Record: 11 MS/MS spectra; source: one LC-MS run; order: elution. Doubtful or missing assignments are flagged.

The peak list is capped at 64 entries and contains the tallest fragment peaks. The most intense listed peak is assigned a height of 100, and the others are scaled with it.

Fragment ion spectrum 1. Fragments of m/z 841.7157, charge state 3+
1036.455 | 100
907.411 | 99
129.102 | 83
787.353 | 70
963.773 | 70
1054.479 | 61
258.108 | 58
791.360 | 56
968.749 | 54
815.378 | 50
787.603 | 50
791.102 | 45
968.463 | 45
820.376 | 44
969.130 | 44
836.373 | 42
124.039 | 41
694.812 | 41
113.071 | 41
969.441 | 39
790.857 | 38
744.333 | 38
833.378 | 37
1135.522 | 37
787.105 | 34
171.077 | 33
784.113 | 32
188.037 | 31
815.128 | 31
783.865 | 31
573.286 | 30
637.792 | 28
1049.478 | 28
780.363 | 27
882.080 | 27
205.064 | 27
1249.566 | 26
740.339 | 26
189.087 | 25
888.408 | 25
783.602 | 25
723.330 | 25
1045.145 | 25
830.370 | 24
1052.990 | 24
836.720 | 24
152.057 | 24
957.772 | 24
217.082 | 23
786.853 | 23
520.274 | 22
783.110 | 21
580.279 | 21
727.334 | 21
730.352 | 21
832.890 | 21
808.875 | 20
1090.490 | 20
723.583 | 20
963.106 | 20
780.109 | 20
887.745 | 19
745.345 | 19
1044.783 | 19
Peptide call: SEKEVKAEEEN(deam)NVESGNETGNTK
Confidence: 80%
Also possible: SEKEVKAEEENN(deam)VESGNETGNTK (prob. 5%)
Observed mass: 2522.125 Da
Fragment matches, assuming the first:
- 129.102: y1-H2O
- 189.087: a2
- 217.082: b2
- 520.274: y5
- 573.286: b5
- 580.279: b10++
- 637.792: b11++
- 694.812: b12++
- 745.345: y7-H2O
- 808.875: b14++
- 820.376: y8
- 907.411: y9
- 1036.455: y10
- 1135.522: y11
- 1249.566: y12

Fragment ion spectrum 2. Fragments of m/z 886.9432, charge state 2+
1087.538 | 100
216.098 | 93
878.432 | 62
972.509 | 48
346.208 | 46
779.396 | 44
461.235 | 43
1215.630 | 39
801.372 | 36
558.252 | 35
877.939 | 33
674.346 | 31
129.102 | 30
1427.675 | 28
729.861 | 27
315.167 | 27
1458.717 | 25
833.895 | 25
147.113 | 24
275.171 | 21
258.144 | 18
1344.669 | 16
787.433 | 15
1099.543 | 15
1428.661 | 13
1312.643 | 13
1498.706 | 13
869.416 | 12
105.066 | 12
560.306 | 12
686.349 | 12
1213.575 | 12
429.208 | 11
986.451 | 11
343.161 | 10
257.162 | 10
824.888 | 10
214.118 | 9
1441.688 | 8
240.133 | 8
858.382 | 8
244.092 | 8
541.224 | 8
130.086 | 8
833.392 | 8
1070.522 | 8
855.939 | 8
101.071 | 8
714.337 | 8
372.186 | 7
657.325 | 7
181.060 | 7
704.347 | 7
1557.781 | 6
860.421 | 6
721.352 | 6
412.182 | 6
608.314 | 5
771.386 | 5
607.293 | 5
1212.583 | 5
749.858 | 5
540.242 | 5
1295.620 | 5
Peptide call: SQVNEKN(deam)GQINVDAQK
Confidence: 99%
Modifications: deamidation on N7
Matched intensity: 88%
Backbone bonds with an ion: 13 of 15
Observed mass: 1771.872 Da
Fragment matches:
- 101.071: imm(Q)
- 129.102: y1-H2O
- 130.086: y1-NH3
- 147.113: y1
- 214.118: internal VN
- 216.098: b2
- 244.092: internal NE
- 257.162: y2-H2O
- 258.144: y2-NH3
- 275.171: y2
- 315.167: b3
- 343.161: internal VNE
- 346.208: y3
- 372.186: internal NEK
- 412.182: b4-NH3
- 429.208: b4
- 461.235: y4
- 540.242: b5-H2O
- 541.224: b5-NH3
- 558.252: b5
- 560.306: y5
- 607.293: b11++
- 608.314: y11++
- 657.325: y6-NH3
- 674.346: y6
- 686.349: b6
- 714.337: b13++
- 721.352: y13-NH3++
- 729.861: y13++
- 749.858: b14++
- 779.396: y14++
- 787.433: y7
- 801.372: b7
- 877.939: p-H2O++
- 878.432: p-NH3++
- 972.509: y9
- 986.451: b9
- 1087.538: y10
- 1099.543: b10
- 1213.575: b11
- 1215.630: y11
- 1295.620: b12-NH3
- 1312.643: b12
- 1344.669: y12
- 1427.675: b13
- 1441.688: y13-NH3
- 1458.717: y13
- 1498.706: b14
- 1557.781: y14

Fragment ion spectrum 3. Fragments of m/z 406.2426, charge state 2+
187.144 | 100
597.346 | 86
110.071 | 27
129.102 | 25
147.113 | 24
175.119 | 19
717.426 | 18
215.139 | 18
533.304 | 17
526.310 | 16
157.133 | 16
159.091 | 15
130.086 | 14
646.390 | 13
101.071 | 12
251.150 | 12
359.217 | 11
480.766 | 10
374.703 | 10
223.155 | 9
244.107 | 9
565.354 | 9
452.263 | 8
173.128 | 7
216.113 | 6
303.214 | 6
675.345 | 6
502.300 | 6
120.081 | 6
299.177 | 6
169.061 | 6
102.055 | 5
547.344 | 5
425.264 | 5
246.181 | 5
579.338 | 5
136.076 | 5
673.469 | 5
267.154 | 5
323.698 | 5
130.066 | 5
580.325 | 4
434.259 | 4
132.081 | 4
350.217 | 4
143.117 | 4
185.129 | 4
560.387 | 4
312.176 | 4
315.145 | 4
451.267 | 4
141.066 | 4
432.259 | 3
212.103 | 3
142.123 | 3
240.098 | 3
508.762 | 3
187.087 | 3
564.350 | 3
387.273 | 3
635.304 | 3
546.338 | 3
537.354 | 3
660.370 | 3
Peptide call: TIATIHR
Confidence: 98%
Modifications: none
Matched intensity: 49%
Backbone bonds with an ion: 5 of 6
Observed mass: 810.471 Da
Fragment matches:
- 110.071: imm(H)
- 157.133: internal IA-CO
- 175.119: y1
- 185.129: internal IA
- 187.144: a2
- 215.139: b2
- 223.155: internal IH-CO
- 251.150: internal IH
- 299.177: y5++
- 312.176: y2
- 425.264: y3
- 526.310: y4
- 579.338: y5-H2O
- 580.325: y5-NH3
- 597.346: y5

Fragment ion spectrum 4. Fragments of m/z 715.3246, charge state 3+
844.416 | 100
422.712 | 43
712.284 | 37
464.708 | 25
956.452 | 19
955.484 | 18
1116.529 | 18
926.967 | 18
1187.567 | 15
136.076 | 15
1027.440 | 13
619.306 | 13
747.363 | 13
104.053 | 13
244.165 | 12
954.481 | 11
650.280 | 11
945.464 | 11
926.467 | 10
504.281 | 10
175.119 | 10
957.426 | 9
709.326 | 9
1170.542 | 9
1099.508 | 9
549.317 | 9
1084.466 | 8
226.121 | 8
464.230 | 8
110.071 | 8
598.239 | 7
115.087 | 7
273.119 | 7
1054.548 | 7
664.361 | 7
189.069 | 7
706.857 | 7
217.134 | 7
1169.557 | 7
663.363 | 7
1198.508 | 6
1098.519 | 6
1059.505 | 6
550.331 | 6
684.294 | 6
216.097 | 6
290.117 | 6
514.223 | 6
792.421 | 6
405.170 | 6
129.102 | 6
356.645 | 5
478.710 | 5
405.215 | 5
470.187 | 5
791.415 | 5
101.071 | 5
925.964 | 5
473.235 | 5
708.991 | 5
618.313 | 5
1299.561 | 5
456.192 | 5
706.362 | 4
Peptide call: MNSHQNPFAGNTPQDVTER as its M+1 isotope
Confidence: 99%
Modifications: none
Matched intensity: 64%
Backbone bonds with an ion: 13 of 18
Observed mass: 2142.952 Da (M+1 peak)
Fragment matches:
- 101.071: imm(Q)
- 104.053: imm(M)
- 110.071: imm(H)
- 175.119: y1
- 216.097: internal NT
- 226.121: internal PQ
- 273.119: internal GNT
- 356.645: b6++
- 405.170: b7++
- 422.712: y7++
- 464.230: y8-H2O++
- 470.187: b4
- 473.235: y8++
- 478.710: b8++
- 504.281: y4
- 514.223: b9++
- 598.239: b5
- 619.306: y5
- 650.280: b12++
- 708.991: p-H2O+++
- 709.326: p-H2O+++ isotope
- 712.284: b6
- 747.363: y6
- 844.416: y7
- 945.464: y8
- 1027.440: b9
- 1059.505: y9
- 1084.466: b10
- 1098.519: y10-H2O
- 1099.508: y10-NH3
- 1116.529: y10
- 1169.557: y11-H2O
- 1170.542: y11-NH3
- 1187.567: y11
- 1198.508: b11
- 1299.561: b12

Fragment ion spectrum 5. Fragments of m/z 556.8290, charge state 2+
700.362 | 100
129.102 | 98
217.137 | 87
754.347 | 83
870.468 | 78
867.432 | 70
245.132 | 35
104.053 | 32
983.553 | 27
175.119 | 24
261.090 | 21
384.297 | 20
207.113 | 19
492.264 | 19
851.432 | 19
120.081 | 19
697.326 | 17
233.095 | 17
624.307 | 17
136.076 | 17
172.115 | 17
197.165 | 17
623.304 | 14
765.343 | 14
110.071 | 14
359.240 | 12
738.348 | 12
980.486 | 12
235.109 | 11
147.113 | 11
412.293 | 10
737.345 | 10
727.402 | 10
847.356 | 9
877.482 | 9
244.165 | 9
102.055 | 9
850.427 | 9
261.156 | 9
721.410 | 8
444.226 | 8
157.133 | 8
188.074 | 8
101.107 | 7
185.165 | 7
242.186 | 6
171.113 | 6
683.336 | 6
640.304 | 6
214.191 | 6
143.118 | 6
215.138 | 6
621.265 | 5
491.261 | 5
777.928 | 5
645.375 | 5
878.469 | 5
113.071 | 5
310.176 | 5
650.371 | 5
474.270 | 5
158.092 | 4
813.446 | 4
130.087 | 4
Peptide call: KIGIPEDAIR as its M+1 isotope
Confidence: 99%
Modifications: none
Matched intensity: 27%
Backbone bonds with an ion: 7 of 9
Observed mass: 1111.643 Da (M+1 peak)
Fragment matches:
- 101.107: a1
- 102.055: imm(E)
- 158.092: y1-NH3
- 175.119: y1
- 214.191: a2
- 242.186: b2
- 359.240: y3
- 384.297: a4
- 412.293: b4
- 474.270: y4
- 683.336: y6-NH3
- 700.362: y6
- 813.446: y7
- 870.468: y8
- 983.553: y9

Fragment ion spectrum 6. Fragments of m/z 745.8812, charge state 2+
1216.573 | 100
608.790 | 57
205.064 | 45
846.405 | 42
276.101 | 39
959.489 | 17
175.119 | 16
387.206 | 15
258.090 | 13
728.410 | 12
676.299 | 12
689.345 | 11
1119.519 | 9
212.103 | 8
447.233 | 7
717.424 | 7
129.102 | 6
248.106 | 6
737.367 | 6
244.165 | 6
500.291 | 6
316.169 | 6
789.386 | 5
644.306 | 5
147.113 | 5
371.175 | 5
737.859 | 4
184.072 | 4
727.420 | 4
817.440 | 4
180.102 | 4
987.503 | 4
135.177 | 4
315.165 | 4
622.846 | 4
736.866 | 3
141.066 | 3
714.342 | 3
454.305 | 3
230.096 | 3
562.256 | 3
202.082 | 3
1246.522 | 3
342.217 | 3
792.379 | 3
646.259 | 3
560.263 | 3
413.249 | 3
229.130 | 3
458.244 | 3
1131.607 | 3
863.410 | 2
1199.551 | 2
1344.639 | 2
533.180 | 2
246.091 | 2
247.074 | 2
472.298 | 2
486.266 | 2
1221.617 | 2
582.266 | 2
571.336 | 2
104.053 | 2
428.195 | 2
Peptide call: unknown
Observed mass: 1489.748 Da

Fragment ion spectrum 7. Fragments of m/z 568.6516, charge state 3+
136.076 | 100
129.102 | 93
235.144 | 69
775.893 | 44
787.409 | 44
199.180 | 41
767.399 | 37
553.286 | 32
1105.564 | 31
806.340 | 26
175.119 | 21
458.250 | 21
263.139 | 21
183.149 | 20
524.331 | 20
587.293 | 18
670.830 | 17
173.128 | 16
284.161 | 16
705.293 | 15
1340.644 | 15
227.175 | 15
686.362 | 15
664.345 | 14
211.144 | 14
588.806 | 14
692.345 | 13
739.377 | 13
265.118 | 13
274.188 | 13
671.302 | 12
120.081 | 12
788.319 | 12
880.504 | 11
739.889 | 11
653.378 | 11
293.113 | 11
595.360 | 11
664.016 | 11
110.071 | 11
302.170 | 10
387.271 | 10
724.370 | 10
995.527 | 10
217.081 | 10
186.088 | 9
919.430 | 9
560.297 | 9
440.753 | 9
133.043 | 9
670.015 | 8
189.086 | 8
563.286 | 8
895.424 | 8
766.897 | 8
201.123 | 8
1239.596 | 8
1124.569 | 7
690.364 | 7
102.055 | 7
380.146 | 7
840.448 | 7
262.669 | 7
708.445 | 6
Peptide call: LLSTLAPLQN(deam)GRYEK
Confidence: 40%
Observed mass: 1702.933 Da
Fragment matches:
- 102.055: imm(E)
- 129.102: y1-H2O
- 136.076: imm(Y)
- 199.180: a2
- 227.175: b2
- 284.161: internal LST-H2O
- 302.170: internal LST
- 553.286: y9++
- 588.806: y10++
- 739.377: y13++
- 787.409: y14-NH3++
- 895.424: y7
- 1105.564: y9

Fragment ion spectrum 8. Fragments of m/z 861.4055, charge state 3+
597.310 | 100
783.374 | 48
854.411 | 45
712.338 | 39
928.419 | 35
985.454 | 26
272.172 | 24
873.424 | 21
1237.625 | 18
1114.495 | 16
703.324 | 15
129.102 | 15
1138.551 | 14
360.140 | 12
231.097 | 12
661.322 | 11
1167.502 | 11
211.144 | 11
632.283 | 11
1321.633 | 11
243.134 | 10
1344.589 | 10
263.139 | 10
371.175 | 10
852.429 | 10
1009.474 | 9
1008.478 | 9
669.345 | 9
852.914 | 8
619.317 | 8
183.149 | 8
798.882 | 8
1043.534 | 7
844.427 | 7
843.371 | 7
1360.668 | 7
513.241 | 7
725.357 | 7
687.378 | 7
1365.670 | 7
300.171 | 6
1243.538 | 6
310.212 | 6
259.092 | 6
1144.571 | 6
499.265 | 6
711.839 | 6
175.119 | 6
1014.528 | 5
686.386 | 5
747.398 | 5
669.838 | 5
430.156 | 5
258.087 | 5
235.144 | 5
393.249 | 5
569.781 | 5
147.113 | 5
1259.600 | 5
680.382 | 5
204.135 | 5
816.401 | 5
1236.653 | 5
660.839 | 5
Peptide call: GNEEKPC(cam)IPLVTEEMAADPNNPR as its M+1 isotope
Confidence: 99%
Modifications: carbamidomethylation on C7
Matched intensity: 67%
Backbone bonds with an ion: 14 of 22
From protein: RagB/SusD family nutrient uptake outer membrane protein (DWX27_11320, A0AAQ0LNP2)
Observed mass: 2581.195 Da (M+1 peak)
Fragment matches:
- 175.119: y1
- 183.149: internal IP-CO
- 211.144: internal IP
- 231.097: internal TE
- 259.092: internal EE
- 272.172: y2
- 310.212: internal PLV
- 360.140: internal TEE
- 371.175: internal PC(cam)I
- 430.156: b4
- 513.241: b9++
- 569.781: b10++
- 597.310: y5
- 619.317: b11++
- 660.839: b12-H2O++
- 661.322: b12-NH3++
- 669.345: internal PLVTEE
- 669.838: b12++
- 680.382: internal PC(cam)IPLV
- 712.338: y6
- 725.357: b13-H2O++
- 783.374: y7
- 798.882: b14++
- 854.411: y8
- 928.419: b8
- 985.454: y9
- 1114.495: y10
- 1138.551: b10
- 1237.625: b11
- 1243.538: y11
- 1344.589: y12

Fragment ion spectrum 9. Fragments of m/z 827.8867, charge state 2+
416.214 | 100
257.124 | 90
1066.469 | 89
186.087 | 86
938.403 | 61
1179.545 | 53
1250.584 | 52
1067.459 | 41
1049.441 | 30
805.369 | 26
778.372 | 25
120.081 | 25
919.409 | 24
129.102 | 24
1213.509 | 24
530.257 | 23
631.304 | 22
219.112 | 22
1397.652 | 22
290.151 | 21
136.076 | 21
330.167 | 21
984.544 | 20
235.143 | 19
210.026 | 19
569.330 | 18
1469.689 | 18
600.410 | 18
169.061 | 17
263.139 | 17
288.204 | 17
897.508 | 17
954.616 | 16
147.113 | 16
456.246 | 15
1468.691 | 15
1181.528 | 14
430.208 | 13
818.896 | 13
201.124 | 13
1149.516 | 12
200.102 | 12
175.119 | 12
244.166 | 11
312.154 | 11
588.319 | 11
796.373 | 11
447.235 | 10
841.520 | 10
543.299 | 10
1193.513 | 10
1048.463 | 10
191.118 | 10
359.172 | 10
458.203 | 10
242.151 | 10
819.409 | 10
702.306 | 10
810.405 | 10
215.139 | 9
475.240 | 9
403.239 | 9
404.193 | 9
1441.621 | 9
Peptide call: GQAFALQC(cam)FTNPGDK as its M+1 isotope
Confidence: 99%
Modifications: carbamidomethylation on C8
Matched intensity: 61%
Backbone bonds with an ion: 11 of 14
Observed mass: 1653.759 Da (M+1 peak)
Fragment matches:
- 120.081: imm(F)
- 129.102: y1-H2O
- 147.113: y1
- 169.061: b2-NH3
- 186.087: b2
- 191.118: internal AF-CO
- 200.102: internal QA
- 219.112: internal AF
- 242.151: internal LQ
- 257.124: b3
- 290.151: internal AFA
- 404.193: b4
- 416.214: y4
- 458.203: b5-NH3
- 530.257: y5
- 588.319: b6
- 631.304: y6
- 778.372: y7
- 938.403: y8
- 1049.441: y9-NH3
- 1066.469: y9
- 1179.545: y10
- 1250.584: y11
- 1397.652: y12
- 1468.691: y13
- 1469.689: y13 isotope

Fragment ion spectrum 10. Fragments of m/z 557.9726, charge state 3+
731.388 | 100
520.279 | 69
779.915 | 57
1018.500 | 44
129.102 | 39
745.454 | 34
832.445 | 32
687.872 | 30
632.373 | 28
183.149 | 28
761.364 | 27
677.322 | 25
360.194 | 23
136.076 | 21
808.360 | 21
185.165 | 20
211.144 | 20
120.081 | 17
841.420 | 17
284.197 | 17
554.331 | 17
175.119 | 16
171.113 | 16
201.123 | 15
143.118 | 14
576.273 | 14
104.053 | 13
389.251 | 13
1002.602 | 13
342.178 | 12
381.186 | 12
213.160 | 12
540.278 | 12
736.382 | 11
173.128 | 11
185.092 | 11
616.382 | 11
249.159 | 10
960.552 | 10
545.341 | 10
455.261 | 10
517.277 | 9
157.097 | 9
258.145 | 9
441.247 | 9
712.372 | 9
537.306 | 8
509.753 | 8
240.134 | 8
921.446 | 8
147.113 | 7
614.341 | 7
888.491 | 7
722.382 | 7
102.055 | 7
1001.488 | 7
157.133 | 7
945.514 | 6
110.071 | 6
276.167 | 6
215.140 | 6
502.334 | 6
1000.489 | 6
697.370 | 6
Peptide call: LPSFD(-h2o)GLKSENIITR
Confidence: 85%
Also possible: IVAGNVVPLMTSEGQR as its M+1 isotope (prob. 5%)
Modifications: dehydration on D5
Matched intensity: 40%
Backbone bonds with an ion: 11 of 14
Observed mass: 1670.896 Da
Fragment matches, assuming the first:
- 102.055: imm(E)
- 120.081: imm(F)
- 175.119: y1
- 183.149: a2
- 211.144: b2
- 276.167: y2
- 389.251: y3
- 502.334: y4
- 520.279: y14+++
- 614.341: y11++
- 616.382: y5
- 687.872: y12++
- 712.372: b7
- 722.382: y13-H2O++
- 731.388: y13++
- 779.915: y14++
- 832.445: y7
- 960.552: y8

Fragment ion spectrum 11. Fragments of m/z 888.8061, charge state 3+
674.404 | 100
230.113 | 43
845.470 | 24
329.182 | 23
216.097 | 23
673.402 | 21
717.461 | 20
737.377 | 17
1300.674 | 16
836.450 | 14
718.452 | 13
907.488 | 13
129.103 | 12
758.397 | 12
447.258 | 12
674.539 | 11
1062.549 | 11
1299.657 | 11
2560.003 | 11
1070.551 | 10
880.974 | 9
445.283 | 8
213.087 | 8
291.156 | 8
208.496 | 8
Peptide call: SGALPISAGAVVQNVGTAYAVYEAVQK as its M+1 isotope
Confidence: 80%
Also possible: SGALPISAGAVVQN(deam)VGTAYAVYEAVQK (prob. 5%)
Observed mass: 2663.396 Da (M+1 peak)
Fragment matches, assuming the first:
- 129.103: y1-H2O
- 216.097: b3
- 230.113: internal GTA
- 329.182: b4
- 737.377: y6
- 836.450: y7
- 907.488: y8
- 1070.551: y9
- 1299.657: y12

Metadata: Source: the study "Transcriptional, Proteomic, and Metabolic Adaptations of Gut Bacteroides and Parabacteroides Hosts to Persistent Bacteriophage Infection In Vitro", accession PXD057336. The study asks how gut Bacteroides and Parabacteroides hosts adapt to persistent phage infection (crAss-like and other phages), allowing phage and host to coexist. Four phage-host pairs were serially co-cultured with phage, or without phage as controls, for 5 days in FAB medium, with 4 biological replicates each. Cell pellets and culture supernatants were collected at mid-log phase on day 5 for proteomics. The sample was digested using trypsin. Instrument: Orbitrap Exploris 480, HCD.